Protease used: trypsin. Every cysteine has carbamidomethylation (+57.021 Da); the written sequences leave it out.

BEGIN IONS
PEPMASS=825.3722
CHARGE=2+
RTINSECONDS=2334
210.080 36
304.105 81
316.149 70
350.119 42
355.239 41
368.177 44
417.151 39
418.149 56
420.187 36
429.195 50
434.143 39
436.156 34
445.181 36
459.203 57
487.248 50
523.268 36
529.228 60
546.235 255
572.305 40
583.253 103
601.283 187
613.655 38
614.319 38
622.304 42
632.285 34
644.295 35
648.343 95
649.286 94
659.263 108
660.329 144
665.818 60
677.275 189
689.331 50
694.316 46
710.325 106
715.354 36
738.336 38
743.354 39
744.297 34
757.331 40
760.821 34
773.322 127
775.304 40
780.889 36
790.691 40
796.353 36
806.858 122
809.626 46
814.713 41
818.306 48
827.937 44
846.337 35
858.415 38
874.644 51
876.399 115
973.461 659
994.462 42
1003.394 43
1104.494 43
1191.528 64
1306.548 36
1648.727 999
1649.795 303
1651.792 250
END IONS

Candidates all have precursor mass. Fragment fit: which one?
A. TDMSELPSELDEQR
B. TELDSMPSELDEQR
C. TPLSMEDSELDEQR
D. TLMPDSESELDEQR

The answer is B. For the b and y ions, the match counts are 4 for A, 10 for B, 2 for C and 2 for D.

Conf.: secure, 99%
Fragment ions: 316.149 [int LDS]; 459.203 [b4]; 529.228 [y4-H2O]; 546.235 [b5]; 649.286 [a6]; 659.263 [b6-H2O]; 660.329 [y5]; 677.275 [b6]; 710.325 [y12²⁺]; 876.399 [y7]; 973.461 [y8]; 1104.494 [y9]; 1191.528 [y10]; 1306.548 [y11]